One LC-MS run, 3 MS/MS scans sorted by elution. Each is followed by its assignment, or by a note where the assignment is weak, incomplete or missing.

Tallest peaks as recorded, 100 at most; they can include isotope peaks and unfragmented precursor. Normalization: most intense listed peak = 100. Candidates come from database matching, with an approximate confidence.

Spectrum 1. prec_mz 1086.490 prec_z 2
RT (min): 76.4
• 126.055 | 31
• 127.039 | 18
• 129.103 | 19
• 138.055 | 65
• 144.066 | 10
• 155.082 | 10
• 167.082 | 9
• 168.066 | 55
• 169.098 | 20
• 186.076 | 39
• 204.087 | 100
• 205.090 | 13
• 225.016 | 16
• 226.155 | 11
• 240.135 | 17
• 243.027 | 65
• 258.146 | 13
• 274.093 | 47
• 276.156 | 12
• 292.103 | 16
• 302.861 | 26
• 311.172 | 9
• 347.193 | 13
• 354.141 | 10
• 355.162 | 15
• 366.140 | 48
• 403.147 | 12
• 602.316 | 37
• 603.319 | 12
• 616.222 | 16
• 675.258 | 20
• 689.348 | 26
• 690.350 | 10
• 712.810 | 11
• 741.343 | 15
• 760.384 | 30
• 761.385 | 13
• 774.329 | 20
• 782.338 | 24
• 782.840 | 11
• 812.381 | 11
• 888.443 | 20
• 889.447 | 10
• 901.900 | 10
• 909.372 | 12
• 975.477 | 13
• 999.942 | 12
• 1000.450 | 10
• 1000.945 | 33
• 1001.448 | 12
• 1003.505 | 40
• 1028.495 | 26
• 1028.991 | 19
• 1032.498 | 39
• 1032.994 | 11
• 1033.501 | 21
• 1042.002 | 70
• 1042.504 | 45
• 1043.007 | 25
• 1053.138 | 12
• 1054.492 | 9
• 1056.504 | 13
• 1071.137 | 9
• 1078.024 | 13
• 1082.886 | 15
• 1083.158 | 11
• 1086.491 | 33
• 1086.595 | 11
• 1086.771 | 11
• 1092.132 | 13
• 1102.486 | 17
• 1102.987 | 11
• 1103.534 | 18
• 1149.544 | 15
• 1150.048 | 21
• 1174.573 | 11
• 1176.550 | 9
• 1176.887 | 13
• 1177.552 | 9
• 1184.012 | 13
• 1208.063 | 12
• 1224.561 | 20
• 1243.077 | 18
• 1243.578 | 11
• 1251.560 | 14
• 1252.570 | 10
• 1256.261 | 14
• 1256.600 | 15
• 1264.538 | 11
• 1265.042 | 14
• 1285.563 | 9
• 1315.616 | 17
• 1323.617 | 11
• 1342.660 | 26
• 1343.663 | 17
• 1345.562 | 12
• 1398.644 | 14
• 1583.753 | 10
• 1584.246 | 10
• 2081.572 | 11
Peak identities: {"129.10": "y(1)-18", "403.15": "b(4)", "675.26": "b(7)", "774.33": "b(8)", "888.44": "y(8)-18", "889.45": "y(8)-18 isotope", "1003.51": "y(9)", "1054.49": "precursor-64^2", "1086.49": "precursor^2", "1285.56": "y(11)", "1345.56": "b(13)-18", "1398.64": "y(12)"}
Possible identities:
* [+42.0106]-SSDASQGVITT[+79.9663]PPPPSM[+15.9949]PHK (80%)
* [+42.0106]-SSDASQGVIT[+79.9663]TPPPPSM[+15.9949]PHK (10%)
These differ only in where the modification sits.
From protein: Gamma-adducin (ADD3, Q9UEY8)
Location: 2-21

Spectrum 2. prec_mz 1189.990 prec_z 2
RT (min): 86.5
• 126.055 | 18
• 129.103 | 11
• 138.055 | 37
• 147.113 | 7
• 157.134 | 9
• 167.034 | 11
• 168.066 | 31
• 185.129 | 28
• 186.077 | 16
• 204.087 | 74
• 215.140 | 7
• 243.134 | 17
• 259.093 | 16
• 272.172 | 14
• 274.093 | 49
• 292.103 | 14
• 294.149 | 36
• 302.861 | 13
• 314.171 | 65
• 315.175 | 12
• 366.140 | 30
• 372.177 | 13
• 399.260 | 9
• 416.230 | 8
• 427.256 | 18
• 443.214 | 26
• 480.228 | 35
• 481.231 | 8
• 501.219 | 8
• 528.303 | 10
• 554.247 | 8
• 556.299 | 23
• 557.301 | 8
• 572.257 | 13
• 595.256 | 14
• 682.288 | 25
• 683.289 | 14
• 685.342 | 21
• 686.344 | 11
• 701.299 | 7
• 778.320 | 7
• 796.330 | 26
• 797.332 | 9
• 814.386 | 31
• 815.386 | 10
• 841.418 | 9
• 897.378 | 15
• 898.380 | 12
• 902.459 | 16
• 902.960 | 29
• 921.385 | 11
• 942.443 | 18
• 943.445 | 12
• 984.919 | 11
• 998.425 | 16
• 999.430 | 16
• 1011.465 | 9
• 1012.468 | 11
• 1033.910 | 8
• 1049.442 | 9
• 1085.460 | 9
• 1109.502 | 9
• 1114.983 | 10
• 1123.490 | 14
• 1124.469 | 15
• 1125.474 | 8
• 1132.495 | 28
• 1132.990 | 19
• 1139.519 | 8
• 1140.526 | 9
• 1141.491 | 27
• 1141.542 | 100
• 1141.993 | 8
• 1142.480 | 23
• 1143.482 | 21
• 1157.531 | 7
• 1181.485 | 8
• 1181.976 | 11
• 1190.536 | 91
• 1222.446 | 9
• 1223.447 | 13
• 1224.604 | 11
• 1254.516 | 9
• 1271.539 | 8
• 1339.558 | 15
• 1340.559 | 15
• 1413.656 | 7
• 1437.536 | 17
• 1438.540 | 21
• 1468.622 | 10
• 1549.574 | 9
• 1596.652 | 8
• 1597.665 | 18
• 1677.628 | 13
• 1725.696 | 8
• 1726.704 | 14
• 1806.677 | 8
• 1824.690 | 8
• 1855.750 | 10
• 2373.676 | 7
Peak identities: {"129.10": "y(1)-18", "147.11": "y(1)", "157.13": "a(2)", "185.13": "b(2)", "294.15": "y(2)", "314.17": "b(3)", "315.18": "b(3) isotope", "372.18": "int ELE", "399.26": "a(4)", "416.23": "y(3)-64", "427.26": "b(4)", "443.21": "int AELE", "480.23": "y(3)", "481.23": "y(3) isotope", "501.22": "int ELEE", "528.30": "a(5)", "556.30": "b(5)", "557.30": "b(5) isotope", "595.26": "y(4)", "682.29": "y(5)", "683.29": "y(5) isotope", "685.34": "b(6)", "686.34": "b(6) isotope", "778.32": "y(6)-18", "796.33": "y(6)", "797.33": "y(6) isotope", "814.39": "b(7)", "815.39": "b(7) isotope", "897.38": "y(7)", "898.38": "y(7) isotope", "942.44": "b(8)", "943.45": "b(8) isotope", "998.43": "y(8)", "999.43": "y(8) isotope", "1011.47": "b(9)-18", "1124.47": "y(10)-98", "1125.47": "y(10)-98 isotope", "1139.52": "b(10)-18", "1140.53": "b(10)-18 isotope", "1157.53": "b(10)", "1181.49": "precursor-17^2", "1222.45": "y(10)", "1223.45": "y(10) isotope", "1339.56": "y(12)-98", "1340.56": "y(12)-98 isotope", "1437.54": "y(12)", "1438.54": "y(12) isotope", "1596.65": "y(14)-98", "1725.70": "y(15)-98", "1726.70": "y(15)-98 isotope"}
Possible identities:
* IAELEEEQSQGS[+79.9663]TTNSDWM[+15.9949]K (55%)
* IAELEEEQS[+79.9663]QGSTTNSDWM[+15.9949]K (40%)
These differ only in where the modification sits.
From protein: Microtubule-associated protein 1B (MAP1B, P46821)
Location: 328-347

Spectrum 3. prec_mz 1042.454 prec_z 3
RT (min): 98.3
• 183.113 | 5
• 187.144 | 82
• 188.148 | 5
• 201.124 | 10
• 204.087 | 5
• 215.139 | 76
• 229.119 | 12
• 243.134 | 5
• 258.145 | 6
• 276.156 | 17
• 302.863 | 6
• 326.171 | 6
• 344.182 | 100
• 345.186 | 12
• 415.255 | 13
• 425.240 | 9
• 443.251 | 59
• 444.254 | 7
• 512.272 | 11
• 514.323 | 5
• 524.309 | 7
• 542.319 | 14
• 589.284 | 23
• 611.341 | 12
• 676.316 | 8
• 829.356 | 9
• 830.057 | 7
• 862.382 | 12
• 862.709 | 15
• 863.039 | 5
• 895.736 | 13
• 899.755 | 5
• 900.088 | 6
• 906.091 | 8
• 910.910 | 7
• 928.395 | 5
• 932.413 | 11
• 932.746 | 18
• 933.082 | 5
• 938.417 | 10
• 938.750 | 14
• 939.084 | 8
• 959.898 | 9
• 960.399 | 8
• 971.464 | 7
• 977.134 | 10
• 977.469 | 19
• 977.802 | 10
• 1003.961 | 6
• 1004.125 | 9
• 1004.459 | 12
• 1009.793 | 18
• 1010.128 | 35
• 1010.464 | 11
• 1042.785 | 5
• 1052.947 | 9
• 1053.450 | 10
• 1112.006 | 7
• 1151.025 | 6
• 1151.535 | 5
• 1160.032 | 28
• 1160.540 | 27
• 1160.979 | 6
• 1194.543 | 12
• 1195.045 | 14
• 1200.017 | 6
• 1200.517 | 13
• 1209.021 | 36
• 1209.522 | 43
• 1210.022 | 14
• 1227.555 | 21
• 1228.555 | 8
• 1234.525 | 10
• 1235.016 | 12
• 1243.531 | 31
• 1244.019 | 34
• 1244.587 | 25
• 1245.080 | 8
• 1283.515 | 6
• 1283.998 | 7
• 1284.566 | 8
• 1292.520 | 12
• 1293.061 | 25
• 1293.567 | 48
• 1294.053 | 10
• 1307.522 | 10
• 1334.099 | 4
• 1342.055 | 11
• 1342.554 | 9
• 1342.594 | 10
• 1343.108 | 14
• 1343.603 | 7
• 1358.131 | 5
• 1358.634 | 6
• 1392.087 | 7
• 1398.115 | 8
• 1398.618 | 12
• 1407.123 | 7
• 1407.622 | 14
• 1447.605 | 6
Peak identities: {"183.11": "int VT-18", "187.14": "a(2)", "188.15": "a(2) isotope", "201.12": "int VT", "215.14": "b(2)", "229.12": "int EV", "243.13": "int LE", "258.15": "y(2)-18", "276.16": "y(2)", "326.17": "b(3)-18", "344.18": "b(3)", "345.19": "b(3) isotope", "415.26": "a(4)", "425.24": "b(4)-18", "443.25": "b(4)", "444.25": "b(4) isotope", "514.32": "a(5)", "524.31": "b(5)-18", "542.32": "b(5)", "589.28": "y(5)", "611.34": "b(6)-98", "676.32": "y(6)", "910.91": "y(17)-98^2", "959.90": "y(17)^2", "960.40": "y(17)^2 isotope", "1003.96": "y(19)-98^2", "1004.46": "y(19)-98^2 isotope", "1009.79": "precursor-98^3", "1010.13": "precursor-98^3 isotope", "1010.46": "precursor-98^3 2nd isotope", "1052.95": "y(19)^2", "1053.45": "y(19)^2 isotope", "1160.03": "y(22)-98^2", "1160.54": "y(22)-98^2 isotope", "1200.02": "y(22)-18^2", "1200.52": "y(22)-17^2", "1209.02": "y(22)^2", "1209.52": "y(22)^2 isotope", "1210.02": "y(22)^2 2nd isotope", "1227.56": "y(10)", "1228.56": "y(10) isotope", "1243.53": "y(23)-98^2", "1283.52": "y(23)-18^2", "1284.00": "y(23)-17^2", "1292.52": "y(23)^2", "1293.06": "y(24)-98^2", "1293.57": "y(24)-98^2 isotope", "1342.06": "y(24)^2", "1342.55": "y(24)^2 isotope", "1342.59": "y(25)-98^2", "1407.12": "y(26)-98^2", "1407.62": "y(26)-98^2 isotope", "1447.61": "y(26)-17^2"}
Possible identities:
* TLEVVS[+79.9663]PSQSVTGS[+79.9663]AGHTPYYQSPTDEK (90%)
* TLEVVS[+79.9663]PSQSVTGSAGHT[+79.9663]PYYQSPTDEK (10%)
These differ only in where the modification sits.
Molecular formula: C128H199N33O54P2
Backbone bonds with an ion: 11 of 27
From protein: Microtubule-associated protein 1B (MAP1B, P46821)
Location: 1317-1344

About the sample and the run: Species sampled: Homo sapiens. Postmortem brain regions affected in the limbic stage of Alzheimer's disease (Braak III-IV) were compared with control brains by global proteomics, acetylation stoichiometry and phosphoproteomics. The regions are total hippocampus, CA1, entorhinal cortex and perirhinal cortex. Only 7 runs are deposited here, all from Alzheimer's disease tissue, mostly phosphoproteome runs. Sample conditions: material: brain tissue, entorhinal cortex; clinical group: Alzheimer's disease (Braak stage III-IV); extract: Fe(III)-IMAC phosphopeptide enrichment. Enzymatic digestion was performed using trypsin. MS/MS on Q Exactive HF, fragmentation by HCD.